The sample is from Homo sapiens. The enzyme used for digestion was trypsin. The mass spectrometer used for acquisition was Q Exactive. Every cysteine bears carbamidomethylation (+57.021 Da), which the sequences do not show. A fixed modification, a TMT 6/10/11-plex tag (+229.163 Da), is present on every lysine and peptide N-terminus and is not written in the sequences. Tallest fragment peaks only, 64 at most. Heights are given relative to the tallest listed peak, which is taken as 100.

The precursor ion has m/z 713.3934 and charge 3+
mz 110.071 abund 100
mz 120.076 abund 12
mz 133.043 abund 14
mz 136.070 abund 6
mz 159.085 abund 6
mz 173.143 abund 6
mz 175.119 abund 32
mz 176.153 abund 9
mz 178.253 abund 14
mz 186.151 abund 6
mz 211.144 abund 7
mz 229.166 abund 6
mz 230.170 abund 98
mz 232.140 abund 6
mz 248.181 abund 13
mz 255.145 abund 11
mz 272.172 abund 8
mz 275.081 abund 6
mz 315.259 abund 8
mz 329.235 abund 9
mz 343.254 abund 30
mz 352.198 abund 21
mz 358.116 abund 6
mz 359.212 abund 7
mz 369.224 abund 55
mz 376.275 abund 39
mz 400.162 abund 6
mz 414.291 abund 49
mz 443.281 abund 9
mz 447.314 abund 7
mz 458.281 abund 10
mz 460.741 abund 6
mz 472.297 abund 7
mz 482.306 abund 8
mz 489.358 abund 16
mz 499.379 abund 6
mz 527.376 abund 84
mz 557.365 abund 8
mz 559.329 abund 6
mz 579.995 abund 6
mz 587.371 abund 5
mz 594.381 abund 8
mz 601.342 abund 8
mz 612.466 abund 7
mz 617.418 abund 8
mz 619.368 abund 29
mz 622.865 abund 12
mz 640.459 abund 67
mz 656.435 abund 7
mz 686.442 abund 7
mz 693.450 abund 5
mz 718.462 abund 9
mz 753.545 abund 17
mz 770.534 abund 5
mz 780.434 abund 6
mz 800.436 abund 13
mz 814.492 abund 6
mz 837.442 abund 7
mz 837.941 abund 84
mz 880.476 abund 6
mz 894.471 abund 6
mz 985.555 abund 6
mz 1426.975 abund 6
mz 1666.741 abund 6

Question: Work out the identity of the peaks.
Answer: {"y1 +R": 175.119, "y2 +P": 272.172, "y3 +P": 369.224, "y4 +L": 482.306, "y5 +H": 619.368, "b1 +L": 343.254, "b2 +A": 414.291, "b3 +L": 527.376, "b4 +I": 640.459, "b5 +I": 753.545, "y2-NH3": 255.145, "y3-NH3": 352.198, "a1": 315.259, "a3": 499.379, "a4": 612.466, "internal-LP": 211.144, "internal-CN": 275.081, "internal-FDH": 400.162, "imm H": 110.071, "imm C(cam)": 133.043, "whole tag": 230.170}

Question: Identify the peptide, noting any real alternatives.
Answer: {"LALIICNTEFDHLPPR": "firm"}

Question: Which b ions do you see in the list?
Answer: b1, b2, b3, b4 and b5.